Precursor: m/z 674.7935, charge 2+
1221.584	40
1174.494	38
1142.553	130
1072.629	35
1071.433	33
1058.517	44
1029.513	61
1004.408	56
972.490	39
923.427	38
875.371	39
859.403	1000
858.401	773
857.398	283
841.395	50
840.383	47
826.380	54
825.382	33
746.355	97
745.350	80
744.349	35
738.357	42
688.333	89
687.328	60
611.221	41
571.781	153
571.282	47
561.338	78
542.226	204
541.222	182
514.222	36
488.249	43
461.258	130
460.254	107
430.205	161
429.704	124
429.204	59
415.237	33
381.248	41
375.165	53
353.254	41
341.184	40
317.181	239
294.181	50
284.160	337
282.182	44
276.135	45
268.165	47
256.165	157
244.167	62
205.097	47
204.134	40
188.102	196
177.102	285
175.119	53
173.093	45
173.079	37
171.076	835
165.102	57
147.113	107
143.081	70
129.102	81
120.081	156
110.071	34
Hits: unassigned

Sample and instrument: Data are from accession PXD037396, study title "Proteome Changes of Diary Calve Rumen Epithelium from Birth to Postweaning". Biological source: Bos taurus. Digestion enzyme: trypsin. Mass spectrometer Q Exactive HF, fragmentation HCD.